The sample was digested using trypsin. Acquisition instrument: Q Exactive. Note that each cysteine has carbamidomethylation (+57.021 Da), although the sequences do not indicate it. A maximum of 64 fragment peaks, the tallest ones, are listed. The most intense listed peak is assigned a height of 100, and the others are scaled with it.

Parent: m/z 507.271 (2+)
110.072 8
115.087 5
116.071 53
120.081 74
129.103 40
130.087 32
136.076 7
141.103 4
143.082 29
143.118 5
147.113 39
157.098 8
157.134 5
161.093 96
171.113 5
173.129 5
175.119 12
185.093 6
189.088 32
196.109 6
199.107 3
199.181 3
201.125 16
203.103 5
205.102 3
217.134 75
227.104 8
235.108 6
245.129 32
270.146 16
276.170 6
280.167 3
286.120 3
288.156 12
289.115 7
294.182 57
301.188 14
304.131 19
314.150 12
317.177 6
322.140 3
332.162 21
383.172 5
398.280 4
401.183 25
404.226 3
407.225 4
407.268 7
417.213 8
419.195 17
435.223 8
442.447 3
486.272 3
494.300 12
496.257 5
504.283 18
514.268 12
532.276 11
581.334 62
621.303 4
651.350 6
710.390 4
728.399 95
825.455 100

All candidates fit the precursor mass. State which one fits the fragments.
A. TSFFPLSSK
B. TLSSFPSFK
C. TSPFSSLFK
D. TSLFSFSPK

Answer: C
b and y ions that find a matching peak: 3 for A, 2 for B, 8 for C and 3 for D.

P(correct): 0.99
Annotated peaks: 825.455 -> y7 | 161.093 -> a2 | 728.399 -> y6 | 217.134 -> PF-CO internal | 120.081 -> Imm-F | 581.334 -> y5 | 294.182 -> y2 | 129.103 -> y1-H2O | 147.113 -> y1 | 189.088 -> b2 | 130.087 -> y1-NH3 | 245.129 -> PF internal | 332.162 -> SPF internal | 304.131 -> FSS-H2O internal | 419.195 -> SPFS internal | 270.146 -> SSL-H2O internal | 201.125 -> SL internal | 288.156 -> SSL internal | 314.150 -> SPF-H2O internal | 494.300 -> y4 | 532.276 -> PFSSL internal | 435.223 -> FSSL internal | 157.098 -> SP-CO internal | 407.268 -> y3 | 276.170 -> y2-H2O | 235.108 -> FS internal | 185.093 -> SP internal | 173.129 -> SL-CO internal | 710.390 -> y6-H2O | 322.140 -> FSS internal | 404.226 -> y7-H2O 2+